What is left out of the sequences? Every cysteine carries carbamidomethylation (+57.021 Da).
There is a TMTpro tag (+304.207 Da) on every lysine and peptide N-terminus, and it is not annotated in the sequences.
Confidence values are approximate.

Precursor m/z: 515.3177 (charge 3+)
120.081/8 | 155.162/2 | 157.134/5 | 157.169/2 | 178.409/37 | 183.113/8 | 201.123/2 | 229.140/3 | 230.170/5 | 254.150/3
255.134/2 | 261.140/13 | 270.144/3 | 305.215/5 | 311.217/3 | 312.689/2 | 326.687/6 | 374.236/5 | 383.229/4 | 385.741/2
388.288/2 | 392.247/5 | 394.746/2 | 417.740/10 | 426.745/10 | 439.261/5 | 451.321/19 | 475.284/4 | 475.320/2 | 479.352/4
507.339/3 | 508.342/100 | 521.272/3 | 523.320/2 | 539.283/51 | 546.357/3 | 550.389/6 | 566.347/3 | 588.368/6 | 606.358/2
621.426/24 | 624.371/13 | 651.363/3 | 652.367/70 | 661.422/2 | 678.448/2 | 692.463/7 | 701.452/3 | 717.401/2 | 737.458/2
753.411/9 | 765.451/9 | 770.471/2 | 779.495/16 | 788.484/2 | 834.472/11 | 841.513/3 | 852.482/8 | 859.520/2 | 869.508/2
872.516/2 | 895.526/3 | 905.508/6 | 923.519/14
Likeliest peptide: SM[+15.9949]LLSAIGK (prob. 99%)
Theoretical neutral mass: 1542.9300 Da
Cleavages seen: 8 of 8
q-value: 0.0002
Measured neutral mass: 1542.931 Da
Marked peaks: 183.113 -> internal LS-H2O; 201.123 -> internal LS; 305.215 -> cleaved tag; 311.217 -> y3^2; 392.247 -> b1; 451.321 -> y1; 475.284 -> b2-CH4SO; 508.342 -> y2; 521.272 -> b2-H2O; 539.283 -> b2; 588.368 -> b3-CH4SO; 621.426 -> y3; 624.371 -> a3; 652.367 -> b3; 692.463 -> y4; 701.452 -> b4-CH4SO; 737.458 -> a4; 765.451 -> b4; 779.495 -> y5; 788.484 -> b5-CH4SO; 834.472 -> b5-H2O; 852.482 -> b5; 859.520 -> b6-CH4SO; 895.526 -> a6; 905.508 -> b6-H2O; 923.519 -> b6

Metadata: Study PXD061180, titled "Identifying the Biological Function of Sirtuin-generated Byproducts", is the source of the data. The origin of the sample is Homo sapiens. Experimental condition: strain: HCT116; material: cell lysate; extract: soluble fraction after 48-58 °C heat gradient; multiplexed treatments: water control, O-acetyl-ADP-ribose, ADP-ribose, nicotinamide, NAD, AMP (1 mM each). Cleavage enzyme: trypsin. Run on Orbitrap Fusion Lumos, fragmented with HCD.